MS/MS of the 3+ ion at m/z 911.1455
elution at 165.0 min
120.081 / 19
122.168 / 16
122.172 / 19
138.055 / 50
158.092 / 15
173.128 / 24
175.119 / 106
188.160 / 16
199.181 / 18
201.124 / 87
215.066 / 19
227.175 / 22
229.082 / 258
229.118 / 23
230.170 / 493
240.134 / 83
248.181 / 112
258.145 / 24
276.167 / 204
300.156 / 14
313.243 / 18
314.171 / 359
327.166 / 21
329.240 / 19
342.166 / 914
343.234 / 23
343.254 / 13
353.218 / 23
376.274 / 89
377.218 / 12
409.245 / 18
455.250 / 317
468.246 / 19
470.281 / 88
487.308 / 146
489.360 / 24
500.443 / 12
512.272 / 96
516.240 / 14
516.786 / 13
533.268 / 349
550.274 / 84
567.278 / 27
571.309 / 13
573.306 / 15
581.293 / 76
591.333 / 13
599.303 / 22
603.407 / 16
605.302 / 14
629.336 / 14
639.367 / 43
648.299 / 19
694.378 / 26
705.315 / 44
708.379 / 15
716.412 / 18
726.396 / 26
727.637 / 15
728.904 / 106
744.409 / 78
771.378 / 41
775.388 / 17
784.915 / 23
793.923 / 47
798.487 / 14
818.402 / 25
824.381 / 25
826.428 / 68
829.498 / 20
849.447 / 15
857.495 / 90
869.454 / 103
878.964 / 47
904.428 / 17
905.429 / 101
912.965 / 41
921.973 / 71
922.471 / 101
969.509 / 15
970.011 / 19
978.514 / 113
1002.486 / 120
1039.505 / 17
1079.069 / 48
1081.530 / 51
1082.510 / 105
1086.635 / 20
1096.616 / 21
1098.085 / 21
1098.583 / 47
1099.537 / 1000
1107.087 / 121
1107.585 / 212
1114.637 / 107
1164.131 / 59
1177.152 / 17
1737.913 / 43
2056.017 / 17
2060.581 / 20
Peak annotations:
mz,ion
158.092,y1-NH3
173.128,int(SI-CO)
175.119,y1
199.181,int(LL-CO)
201.124,int(SI)
227.175,int(LL)
229.082,b2
229.118,int(DL)
230.170,tag ion
240.134,int(LGS-H2O)
258.145,int(LGS)
276.167,y2
314.171,a3
342.166,b3
455.250,b4
487.308,int(EK(+229.16))
512.272,b5
516.240,y4-NH3
533.268,y4
550.274,y10++
567.278,int(PPSLGD)
571.309,a6
581.293,b6-H2O
599.303,b6
648.299,y5
694.378,b7-H2O
705.315,y6
728.904,y11++
784.915,y12-NH3++
818.402,y7
905.429,y8
1002.486,y9
1081.530,y10-H2O
1082.510,y10-NH3
1099.537,y10
Sequences that fit:
* (+42.01)-ADLLGSILSSM(+15.99)EK(+229.16)PPSLGDQETR, 0.90
Monoisotopic mass: 2730.3949 Da; Bonds covered: 15 of 22; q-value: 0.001; Protein match: Sperm-associated antigen 7 (SPAG7, O75391); Location: 2-24; Organism: Homo sapiens

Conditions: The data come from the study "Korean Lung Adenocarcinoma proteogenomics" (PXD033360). Species: Homo sapiens. Conditions of this sample: material: lung tissue; clinical group: never-smoker lung adenocarcinoma without EGFR or ALK alteration; extract: tryptic peptides, high-pH reversed-phase fraction, global proteome; fraction: 3. Enzyme: trypsin. Fragmentation: HCD; instrument: Q Exactive.